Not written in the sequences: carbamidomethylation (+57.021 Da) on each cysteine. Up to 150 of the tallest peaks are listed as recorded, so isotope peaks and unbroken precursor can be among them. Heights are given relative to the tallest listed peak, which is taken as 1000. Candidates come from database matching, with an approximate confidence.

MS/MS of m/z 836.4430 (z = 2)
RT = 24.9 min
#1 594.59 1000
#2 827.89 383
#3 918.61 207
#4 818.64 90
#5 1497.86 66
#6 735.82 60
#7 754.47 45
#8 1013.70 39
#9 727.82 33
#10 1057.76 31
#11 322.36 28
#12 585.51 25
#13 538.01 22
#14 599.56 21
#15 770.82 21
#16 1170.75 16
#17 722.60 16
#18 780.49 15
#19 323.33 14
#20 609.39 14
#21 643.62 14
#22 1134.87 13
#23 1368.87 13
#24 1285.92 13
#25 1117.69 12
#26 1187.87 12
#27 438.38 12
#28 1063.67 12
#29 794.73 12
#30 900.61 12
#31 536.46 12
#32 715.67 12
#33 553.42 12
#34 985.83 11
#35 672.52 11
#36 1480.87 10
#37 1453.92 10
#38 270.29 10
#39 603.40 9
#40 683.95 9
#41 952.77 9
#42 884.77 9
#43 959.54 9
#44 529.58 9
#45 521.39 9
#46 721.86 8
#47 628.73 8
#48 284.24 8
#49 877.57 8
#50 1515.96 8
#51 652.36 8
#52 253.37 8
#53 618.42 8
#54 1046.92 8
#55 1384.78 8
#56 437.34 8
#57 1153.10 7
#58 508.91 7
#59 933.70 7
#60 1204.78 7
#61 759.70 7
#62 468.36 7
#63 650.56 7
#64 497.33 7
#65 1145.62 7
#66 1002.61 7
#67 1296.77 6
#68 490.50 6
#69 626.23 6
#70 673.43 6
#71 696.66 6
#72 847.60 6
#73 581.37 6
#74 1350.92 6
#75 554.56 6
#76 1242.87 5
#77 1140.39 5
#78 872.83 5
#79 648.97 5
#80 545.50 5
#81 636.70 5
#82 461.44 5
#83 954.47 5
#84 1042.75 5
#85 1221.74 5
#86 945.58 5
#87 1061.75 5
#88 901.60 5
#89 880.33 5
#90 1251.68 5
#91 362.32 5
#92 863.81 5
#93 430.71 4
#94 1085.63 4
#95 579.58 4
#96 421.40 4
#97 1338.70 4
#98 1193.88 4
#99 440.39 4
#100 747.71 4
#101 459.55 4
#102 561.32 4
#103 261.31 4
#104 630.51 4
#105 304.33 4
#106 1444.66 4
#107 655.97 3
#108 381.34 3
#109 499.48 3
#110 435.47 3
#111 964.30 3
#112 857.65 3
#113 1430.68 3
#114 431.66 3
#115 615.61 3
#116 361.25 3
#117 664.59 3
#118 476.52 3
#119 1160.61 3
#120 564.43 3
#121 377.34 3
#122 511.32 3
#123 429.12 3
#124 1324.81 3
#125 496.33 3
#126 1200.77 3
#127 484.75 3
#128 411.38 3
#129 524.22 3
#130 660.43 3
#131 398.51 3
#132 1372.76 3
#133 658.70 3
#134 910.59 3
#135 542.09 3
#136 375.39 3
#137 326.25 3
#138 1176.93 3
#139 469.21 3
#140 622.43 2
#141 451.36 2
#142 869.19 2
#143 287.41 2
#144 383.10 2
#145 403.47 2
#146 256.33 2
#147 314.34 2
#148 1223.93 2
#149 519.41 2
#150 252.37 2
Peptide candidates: {"NSPADIRPVLASFER": "99%"}
Calculated monoisotopic mass: 1670.8740 Da
Error: -1.5 ppm
Share of listed intensity explained: 64%
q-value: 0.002
Order not shown by the fragments: N1-S2, P3-D5, P8-E14
Marked peaks:
mz,ion
918.61,y8
538.01,y9²⁺
594.59,y10²⁺
735.82,y13²⁺
754.47,b7
1497.86,b14
1057.76,y9-NH3
585.51,y10-H2O²⁺
827.89,parent-H2O²⁺

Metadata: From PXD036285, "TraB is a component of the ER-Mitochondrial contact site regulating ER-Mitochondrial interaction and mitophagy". The sample under study is from Arabidopsis thaliana. Tandem affinity purification of a tagged ER protein (VAP27-1) from Arabidopsis cell suspension cultures to find interacting proteins, including the mitochondrial TraB family protein. Cleaved with trypsin. Spectra were acquired on LTQ Orbitrap Velos. Expect fragment mass errors of up to 0.5 m/z.